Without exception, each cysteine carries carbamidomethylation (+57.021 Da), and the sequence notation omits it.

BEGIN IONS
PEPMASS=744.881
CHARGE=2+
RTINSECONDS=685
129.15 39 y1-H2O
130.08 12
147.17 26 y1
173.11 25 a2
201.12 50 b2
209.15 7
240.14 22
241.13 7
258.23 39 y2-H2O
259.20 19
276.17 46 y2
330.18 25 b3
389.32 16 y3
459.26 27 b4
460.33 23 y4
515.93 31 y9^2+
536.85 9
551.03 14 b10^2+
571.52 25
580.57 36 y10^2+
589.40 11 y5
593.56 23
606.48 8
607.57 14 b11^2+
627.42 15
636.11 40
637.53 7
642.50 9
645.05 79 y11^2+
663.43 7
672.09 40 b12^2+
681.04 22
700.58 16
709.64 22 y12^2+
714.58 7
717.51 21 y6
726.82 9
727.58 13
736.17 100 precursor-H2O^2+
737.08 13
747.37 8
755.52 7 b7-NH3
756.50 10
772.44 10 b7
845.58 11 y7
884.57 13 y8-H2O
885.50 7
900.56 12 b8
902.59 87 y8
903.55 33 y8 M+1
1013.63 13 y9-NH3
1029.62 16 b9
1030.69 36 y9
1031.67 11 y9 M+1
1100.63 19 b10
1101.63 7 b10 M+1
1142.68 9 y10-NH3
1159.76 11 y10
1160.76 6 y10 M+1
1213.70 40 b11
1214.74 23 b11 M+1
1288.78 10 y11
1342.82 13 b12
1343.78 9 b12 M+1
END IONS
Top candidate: AEEEKGKQEAIEK, 0.99
Chemical formula: C62H105N17O25
Calculated mass: 1487.7468 Da
Taxon: Toxoplasma gondii
Neutral mass: 1487.747 Da
Stretches of unproven order: none

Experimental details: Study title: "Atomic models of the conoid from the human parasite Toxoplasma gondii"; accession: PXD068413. Source organism: Toxoplasma gondii. The protein sample was treated with trypsin for digestion. Acquired on Orbitrap Eclipse. Expect fragment mass errors of up to 0.5 m/z.